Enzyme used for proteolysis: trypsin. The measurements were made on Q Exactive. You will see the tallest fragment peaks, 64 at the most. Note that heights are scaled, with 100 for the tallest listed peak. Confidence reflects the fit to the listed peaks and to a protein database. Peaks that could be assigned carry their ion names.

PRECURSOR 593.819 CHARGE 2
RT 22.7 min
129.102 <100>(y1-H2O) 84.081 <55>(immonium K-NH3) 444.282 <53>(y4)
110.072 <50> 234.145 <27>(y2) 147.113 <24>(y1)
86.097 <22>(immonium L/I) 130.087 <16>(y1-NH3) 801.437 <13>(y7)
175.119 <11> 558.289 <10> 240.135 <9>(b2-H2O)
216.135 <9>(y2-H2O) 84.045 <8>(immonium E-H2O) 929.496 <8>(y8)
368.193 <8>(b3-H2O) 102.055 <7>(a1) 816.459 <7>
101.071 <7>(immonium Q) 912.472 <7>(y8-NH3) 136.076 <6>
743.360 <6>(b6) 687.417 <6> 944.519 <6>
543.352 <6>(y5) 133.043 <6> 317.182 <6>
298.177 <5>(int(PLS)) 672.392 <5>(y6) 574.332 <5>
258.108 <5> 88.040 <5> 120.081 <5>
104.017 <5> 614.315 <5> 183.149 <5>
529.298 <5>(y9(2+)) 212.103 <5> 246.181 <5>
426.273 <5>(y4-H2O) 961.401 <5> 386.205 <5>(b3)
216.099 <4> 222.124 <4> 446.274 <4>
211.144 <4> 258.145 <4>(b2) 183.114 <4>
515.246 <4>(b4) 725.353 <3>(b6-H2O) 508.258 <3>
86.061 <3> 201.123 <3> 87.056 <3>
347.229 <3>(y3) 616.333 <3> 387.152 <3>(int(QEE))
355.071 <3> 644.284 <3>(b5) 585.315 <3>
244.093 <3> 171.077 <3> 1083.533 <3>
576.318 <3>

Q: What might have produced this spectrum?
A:
1. (ac)-SKQEEVPLSK	99%

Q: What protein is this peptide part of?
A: Uncharacterized protein (M514_26418, A0A085MW20), residues 1635 to 1644 (not unique: other genes encoding it, 1).

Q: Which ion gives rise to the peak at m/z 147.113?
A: The peak at m/z 147.113 is the ion y1, which here means the last residue (K), charge 1+.

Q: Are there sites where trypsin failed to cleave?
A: 1 missed, following K2.